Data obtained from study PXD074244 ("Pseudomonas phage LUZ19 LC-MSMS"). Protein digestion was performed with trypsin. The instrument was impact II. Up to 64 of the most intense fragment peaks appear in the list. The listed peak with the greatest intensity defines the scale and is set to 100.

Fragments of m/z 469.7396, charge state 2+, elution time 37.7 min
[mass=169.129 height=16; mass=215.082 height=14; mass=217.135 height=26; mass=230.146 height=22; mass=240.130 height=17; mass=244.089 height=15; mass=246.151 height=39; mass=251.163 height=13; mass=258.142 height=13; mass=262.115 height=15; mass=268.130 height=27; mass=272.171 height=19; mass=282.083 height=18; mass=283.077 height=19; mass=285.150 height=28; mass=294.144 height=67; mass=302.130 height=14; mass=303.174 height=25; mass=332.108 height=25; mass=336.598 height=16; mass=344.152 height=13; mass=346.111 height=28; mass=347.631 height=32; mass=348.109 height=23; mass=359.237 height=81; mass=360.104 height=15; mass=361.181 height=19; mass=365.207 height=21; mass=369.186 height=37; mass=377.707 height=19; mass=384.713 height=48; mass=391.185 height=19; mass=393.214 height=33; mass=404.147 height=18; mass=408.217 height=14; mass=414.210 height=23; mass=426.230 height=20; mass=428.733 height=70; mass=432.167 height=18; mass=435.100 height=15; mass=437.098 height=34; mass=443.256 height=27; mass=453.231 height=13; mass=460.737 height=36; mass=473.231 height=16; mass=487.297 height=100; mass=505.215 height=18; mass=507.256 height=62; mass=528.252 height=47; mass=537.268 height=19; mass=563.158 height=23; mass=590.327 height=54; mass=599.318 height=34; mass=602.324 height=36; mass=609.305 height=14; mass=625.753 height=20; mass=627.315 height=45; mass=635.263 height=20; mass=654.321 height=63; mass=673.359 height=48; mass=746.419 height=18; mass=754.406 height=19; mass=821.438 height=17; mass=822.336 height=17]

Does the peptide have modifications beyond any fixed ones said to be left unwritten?
Yes, oxidation on M7.

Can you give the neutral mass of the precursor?
937.465 Da, which is the difference m/z − 1.00728 multiplied by 2.

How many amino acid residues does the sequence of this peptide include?
Number of residues: 8.

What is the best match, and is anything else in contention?
QGVFNVM[Oxidation]K - 0.99

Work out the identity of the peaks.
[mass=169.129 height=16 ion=n/a; mass=215.082 height=14 ion=n/a; mass=217.135 height=26 ion=n/a; mass=230.146 height=22 ion=n/a; mass=240.130 height=17 ion=n/a; mass=244.089 height=15 ion=n/a; mass=246.151 height=39 ion=n/a; mass=251.163 height=13 ion=n/a; mass=258.142 height=13 ion=n/a; mass=262.115 height=15 ion=n/a; mass=268.130 height=27 ion=b3-NH3; mass=272.171 height=19 ion=n/a; mass=282.083 height=18 ion=n/a; mass=283.077 height=19 ion=n/a; mass=285.150 height=28 ion=n/a; mass=294.144 height=67 ion=y2; mass=302.130 height=14 ion=n/a; mass=303.174 height=25 ion=n/a; mass=332.108 height=25 ion=n/a; mass=336.598 height=16 ion=n/a; mass=344.152 height=13 ion=n/a; mass=346.111 height=28 ion=n/a; mass=347.631 height=32 ion=n/a; mass=348.109 height=23 ion=n/a; mass=359.237 height=81 ion=n/a; mass=360.104 height=15 ion=n/a; mass=361.181 height=19 ion=n/a; mass=365.207 height=21 ion=n/a; mass=369.186 height=37 ion=n/a; mass=377.707 height=19 ion=n/a; mass=384.713 height=48 ion=n/a; mass=391.185 height=19 ion=n/a; mass=393.214 height=33 ion=y3; mass=404.147 height=18 ion=n/a; mass=408.217 height=14 ion=n/a; mass=414.210 height=23 ion=b4-H2O; mass=426.230 height=20 ion=n/a; mass=428.733 height=70 ion=n/a; mass=432.167 height=18 ion=n/a; mass=435.100 height=15 ion=n/a; mass=437.098 height=34 ion=n/a; mass=443.256 height=27 ion=n/a; mass=453.231 height=13 ion=n/a; mass=460.737 height=36 ion=precursor-H2O(2+); mass=473.231 height=16 ion=n/a; mass=487.297 height=100 ion=n/a; mass=505.215 height=18 ion=n/a; mass=507.256 height=62 ion=y4; mass=528.252 height=47 ion=b5-H2O; mass=537.268 height=19 ion=n/a; mass=563.158 height=23 ion=n/a; mass=590.327 height=54 ion=y5-CH4SO; mass=599.318 height=34 ion=n/a; mass=602.324 height=36 ion=n/a; mass=609.305 height=14 ion=n/a; mass=625.753 height=20 ion=n/a; mass=627.315 height=45 ion=b6-H2O; mass=635.263 height=20 ion=n/a; mass=654.321 height=63 ion=y5; mass=673.359 height=48 ion=n/a; mass=746.419 height=18 ion=y7-CH4SO; mass=754.406 height=19 ion=n/a; mass=821.438 height=17 ion=n/a; mass=822.336 height=17 ion=n/a]

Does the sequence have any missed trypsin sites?
No site was missed.

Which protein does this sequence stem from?
Internal virion protein (gp37, A9J7C5), residues 999 to 1006.